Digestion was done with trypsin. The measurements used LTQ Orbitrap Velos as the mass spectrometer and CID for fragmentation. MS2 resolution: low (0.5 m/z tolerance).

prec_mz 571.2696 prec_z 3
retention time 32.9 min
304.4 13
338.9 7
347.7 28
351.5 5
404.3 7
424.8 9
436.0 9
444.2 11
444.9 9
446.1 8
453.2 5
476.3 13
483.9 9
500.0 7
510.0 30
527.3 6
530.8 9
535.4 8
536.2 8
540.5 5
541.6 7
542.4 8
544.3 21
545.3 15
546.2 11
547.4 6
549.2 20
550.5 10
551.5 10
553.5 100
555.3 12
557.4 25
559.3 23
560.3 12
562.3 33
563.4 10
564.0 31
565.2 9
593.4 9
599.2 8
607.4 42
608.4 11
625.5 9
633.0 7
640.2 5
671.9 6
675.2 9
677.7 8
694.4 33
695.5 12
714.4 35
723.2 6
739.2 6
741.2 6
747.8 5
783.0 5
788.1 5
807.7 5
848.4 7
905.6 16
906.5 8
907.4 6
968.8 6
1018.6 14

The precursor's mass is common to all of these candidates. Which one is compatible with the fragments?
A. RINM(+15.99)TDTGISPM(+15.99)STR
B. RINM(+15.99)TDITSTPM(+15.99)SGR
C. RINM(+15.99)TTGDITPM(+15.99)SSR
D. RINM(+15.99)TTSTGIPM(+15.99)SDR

Candidate A, RINM(+15.99)TDTGISPM(+15.99)STR.

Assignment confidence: confident, 99%
Annotated peaks:
y5 2+: 304.4
y6 2+: 347.7
y7 2+: 404.3
b7 2+: 424.8
b8 2+: 453.2
b9 2+: 510.0
b10-H2O 2+: 544.3
b10 2+: 553.5
y5: 607.4
y5 isotope: 608.4
b12 2+: 675.2
y6: 694.4
y6 isotope: 695.5
b7: 848.4
b8: 905.6
b8 isotope: 906.5
b9: 1018.6